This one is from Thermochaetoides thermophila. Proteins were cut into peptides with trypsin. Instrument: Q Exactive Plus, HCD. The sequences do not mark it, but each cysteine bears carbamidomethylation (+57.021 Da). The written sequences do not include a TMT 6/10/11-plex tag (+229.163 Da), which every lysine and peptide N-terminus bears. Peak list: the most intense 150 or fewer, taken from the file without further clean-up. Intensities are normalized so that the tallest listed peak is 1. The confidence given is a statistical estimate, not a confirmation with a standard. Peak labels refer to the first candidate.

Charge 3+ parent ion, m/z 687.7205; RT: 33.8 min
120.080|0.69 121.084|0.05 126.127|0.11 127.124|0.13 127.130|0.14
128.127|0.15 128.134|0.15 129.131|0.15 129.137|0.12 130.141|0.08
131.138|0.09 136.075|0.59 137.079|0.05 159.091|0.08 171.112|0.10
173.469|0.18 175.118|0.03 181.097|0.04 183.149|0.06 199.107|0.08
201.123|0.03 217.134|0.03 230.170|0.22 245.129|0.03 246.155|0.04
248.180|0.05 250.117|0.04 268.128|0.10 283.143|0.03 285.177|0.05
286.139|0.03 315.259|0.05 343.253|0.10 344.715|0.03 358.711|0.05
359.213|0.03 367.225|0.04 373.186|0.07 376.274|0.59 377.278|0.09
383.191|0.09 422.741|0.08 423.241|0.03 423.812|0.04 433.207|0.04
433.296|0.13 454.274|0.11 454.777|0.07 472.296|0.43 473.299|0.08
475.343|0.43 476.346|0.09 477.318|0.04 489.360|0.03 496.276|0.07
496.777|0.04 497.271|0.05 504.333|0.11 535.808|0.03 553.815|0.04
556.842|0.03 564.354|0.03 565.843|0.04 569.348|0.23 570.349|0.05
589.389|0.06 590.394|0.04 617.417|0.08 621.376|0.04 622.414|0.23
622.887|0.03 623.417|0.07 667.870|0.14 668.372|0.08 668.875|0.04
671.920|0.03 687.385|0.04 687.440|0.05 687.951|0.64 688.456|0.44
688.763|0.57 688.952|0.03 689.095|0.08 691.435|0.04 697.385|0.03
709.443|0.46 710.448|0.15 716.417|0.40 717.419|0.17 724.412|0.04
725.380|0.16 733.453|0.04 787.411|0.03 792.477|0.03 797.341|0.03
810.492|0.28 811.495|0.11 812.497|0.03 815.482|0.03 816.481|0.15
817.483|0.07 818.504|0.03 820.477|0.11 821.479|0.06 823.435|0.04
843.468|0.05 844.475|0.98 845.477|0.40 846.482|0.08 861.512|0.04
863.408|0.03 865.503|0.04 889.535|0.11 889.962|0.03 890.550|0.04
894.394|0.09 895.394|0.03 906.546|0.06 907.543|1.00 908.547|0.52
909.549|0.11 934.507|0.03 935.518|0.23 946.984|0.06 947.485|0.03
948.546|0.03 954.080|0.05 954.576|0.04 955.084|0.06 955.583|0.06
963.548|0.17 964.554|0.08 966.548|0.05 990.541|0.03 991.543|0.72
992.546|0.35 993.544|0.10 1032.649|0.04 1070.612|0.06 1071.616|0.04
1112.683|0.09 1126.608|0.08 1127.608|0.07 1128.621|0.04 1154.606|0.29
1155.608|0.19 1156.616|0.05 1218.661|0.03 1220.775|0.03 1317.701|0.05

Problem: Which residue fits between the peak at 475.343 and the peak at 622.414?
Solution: Measured gap 147.071 versus residue mass 147.068: a match to phenylalanine (F).

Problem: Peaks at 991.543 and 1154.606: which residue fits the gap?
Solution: Peak-to-peak difference 163.063; matches tyrosine (Y), residue mass 163.063.

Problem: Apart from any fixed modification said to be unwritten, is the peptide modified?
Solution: No, none.

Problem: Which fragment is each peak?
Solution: 376.274 is y1 +K; 475.343 is y2 +V; 622.414 is y3 +F; 709.443 is y4 +S; 810.492 is y5 +T; 907.543 is y6 +P; 454.274 is y6++; 1070.612 is y7 +Y; 535.808 is y7++; 343.253 is b1 +I; 472.296 is b2 +E; 569.348 is b3 +P; 716.417 is b4 +F; 844.475 is b5 +Q; 991.543 is b6 +F; 1154.606 is b7 +Y; 691.435 is y4-H2O; 792.477 is y5-H2O; 889.535 is y6-H2O; 315.259 is a1; 816.481 is a5; 963.548 is a6; 1126.608 is a7; 171.112 is internal PT-CO; 181.097 is internal PT-H2O; 199.107 is internal PT; 217.134 is internal PF-CO; 245.129 is internal PF; 268.128 is internal PTS-H2O; 286.139 is internal PTS; 373.186 is internal PFQ; 433.207 is internal PTSF; 120.080 is imm(F); 136.075 is imm(Y); 230.170 is intact tag; 126.127 is reporter ion; 127.124 is reporter ion; 127.130 is reporter ion; 128.127 is reporter ion; 128.134 is reporter ion; 129.131 is reporter ion; 129.137 is reporter ion; 130.141 is reporter ion; 131.138 is reporter ion; 121.084 is imm(F) 13C; 137.079 is imm(Y) 13C; 377.278 is y1 13C; 454.777 is y6++ 13C; 473.299 is b2 13C; 476.346 is y2 13C; 570.349 is b3 13C; 623.417 is y3 13C; 710.448 is y4 13C; 717.419 is b4 13C; 811.495 is y5 13C; 812.497 is y5 13C2; 817.483 is a5 13C; 845.477 is b5 13C; 846.482 is b5 13C2; 908.547 is y6 13C; 909.549 is y6 13C2; 964.554 is a6 13C; 992.546 is b6 13C; 993.544 is b6 13C2; 1071.616 is y7 13C; 1127.608 is a7 13C; 1128.621 is a7 13C2; 1155.608 is b7 13C; 1156.616 is b7 13C2

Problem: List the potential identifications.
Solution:
1. IEPFQFYPTSFVK, 99%

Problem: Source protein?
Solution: Uncharacterized protein (CTHT_0054300, G0SBP4, Chaetomium thermophilum), residues 666 to 678.

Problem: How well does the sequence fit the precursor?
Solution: The deviation from the calculated m/z of 687.7202 is +0.4 ppm.

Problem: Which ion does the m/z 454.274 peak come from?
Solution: The peak at m/z 454.274 is the ion y6++, which here means the last 6 residues (PTSFVK), charge 2+.